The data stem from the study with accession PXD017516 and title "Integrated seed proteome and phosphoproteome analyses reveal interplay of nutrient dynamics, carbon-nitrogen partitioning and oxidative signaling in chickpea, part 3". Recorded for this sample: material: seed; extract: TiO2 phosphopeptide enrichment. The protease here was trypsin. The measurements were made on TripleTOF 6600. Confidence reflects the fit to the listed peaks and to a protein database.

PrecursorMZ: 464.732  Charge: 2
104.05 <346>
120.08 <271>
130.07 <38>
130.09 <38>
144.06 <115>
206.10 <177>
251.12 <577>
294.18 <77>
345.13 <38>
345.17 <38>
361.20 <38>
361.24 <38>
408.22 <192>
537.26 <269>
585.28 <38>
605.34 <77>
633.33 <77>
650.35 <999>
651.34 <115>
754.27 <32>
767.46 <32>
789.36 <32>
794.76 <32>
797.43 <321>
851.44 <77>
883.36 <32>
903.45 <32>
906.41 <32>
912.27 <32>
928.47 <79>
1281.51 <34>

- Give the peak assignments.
  Imm-M (104.05) | Imm-F (120.08) | y1-NH3 (130.09) | a2 (251.12) | y3 (408.22) | y4 (537.26) | y5-NH3 (633.33) | y5 (650.35) | y6 (797.43)

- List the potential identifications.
  #1 MFIENFK	0.98

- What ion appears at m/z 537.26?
  What appears at m/z 537.26 is y4, namely the last 4 residues (ENFK), charge 1+.

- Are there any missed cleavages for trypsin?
  None.

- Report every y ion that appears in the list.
  y3, y4, y5 and y6.

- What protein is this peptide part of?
  inositol-3-phosphate synthase (LOC101498756, B6SBM1), residues 1 to 7.